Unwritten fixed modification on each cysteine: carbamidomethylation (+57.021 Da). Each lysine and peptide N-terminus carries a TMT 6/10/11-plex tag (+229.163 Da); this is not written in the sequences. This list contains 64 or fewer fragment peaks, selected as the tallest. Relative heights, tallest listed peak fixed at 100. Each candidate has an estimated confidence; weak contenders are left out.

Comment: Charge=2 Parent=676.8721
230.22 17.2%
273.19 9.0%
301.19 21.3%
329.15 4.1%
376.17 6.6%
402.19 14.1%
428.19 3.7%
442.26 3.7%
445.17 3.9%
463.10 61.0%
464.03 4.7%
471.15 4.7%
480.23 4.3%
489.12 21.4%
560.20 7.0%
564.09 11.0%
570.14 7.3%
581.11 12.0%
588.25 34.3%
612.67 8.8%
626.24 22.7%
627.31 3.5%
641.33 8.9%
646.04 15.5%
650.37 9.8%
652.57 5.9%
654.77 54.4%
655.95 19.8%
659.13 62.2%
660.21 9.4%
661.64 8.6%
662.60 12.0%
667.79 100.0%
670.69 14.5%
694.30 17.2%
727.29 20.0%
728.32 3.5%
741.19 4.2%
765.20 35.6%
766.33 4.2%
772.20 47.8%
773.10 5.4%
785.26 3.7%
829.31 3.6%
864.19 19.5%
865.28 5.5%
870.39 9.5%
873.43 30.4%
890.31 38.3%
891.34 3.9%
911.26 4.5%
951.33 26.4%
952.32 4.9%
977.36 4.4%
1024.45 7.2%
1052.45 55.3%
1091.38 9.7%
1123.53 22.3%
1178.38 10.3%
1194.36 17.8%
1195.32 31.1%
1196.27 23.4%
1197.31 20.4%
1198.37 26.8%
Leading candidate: ATSVALTW[Dioxidation]SR (0.90)
Mass error: -0.2 ppm
Cleavages seen: 9 of 9
Source protein: Contactin-1 (Cntn1, P12960)
Organism: Mus musculus
Peaks accounted for: y(3) +W[Dioxidation]SR 480.23, y(4) +T 581.11, y(5) +L 694.30, y(6) +A 765.20, y(7) +V 864.19, y(8) +S 951.33, y(9) +T 1052.45, b(1) +A 301.19, b(2) +T 402.19, b(3) +S 489.12, b(4) +V 588.25, b(5) +A 659.13, b(6) +L 772.20, b(7) +T 873.43, b(8) +W[Dioxidation] 1091.38, b(9) +S 1178.38, y(4)-17 564.09, b(3)-18 471.15, b(4)-18 570.14, b(5)-18 641.33, a(1) 273.19, a(4) 560.20, p-18(2+) 667.79, b(5) 13C 660.21, y(6) 13C 766.33, b(6) 13C 773.10, y(7) 13C 865.28, y(8) 13C 952.32

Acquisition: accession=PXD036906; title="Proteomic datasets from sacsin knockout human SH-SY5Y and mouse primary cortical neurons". Taxonomy: Mus musculus. Digest: trypsin. Frag. method: CID. Fragment tolerance: 0.5 m/z.